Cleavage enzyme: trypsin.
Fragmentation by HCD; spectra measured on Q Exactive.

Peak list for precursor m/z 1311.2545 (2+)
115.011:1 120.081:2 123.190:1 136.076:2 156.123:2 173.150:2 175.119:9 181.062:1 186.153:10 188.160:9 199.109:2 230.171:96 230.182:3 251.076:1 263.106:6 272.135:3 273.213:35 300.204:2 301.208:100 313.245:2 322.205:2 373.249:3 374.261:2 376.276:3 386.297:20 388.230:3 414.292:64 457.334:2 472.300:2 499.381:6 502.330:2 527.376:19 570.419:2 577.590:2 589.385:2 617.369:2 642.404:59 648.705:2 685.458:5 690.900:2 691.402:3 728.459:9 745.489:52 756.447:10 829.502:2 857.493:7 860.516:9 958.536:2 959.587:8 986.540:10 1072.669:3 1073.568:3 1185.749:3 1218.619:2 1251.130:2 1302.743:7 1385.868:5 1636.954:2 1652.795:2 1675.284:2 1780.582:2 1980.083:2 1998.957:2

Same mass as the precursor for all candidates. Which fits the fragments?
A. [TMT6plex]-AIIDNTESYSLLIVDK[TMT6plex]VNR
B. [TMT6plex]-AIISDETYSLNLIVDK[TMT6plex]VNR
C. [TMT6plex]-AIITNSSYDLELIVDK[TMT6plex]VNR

It is A, [TMT6plex]-AIIDNTESYSLLIVDK[TMT6plex]VNR.

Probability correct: 0.99
Explained peaks: 301.208 is b(1), 230.171 is tag ion, 414.292 is b(2), 642.404 is b(4), 745.489 is y(4), 273.213 is a(1), 386.297 is a(2), 527.376 is b(3), 986.540 is b(7), 756.447 is b(5), 175.119 is y(1), 728.459 is y(4)-NH3, 860.516 is y(5), 959.587 is y(6), 1302.743 is precursor-NH3++, 857.493 is b(6), 499.381 is a(3), 1385.868 is y(10), 1073.568 is b(8), 388.230 is y(3), 1072.669 is y(7), 1185.749 is y(8), 272.135 is y(2)-NH3, 1218.619 is b(9)-H2O, 136.076 is immonium Y, 1980.083 is y(15), 829.502 is a(6), 958.536 is a(7), 457.334 is K[TMT6plex]V internal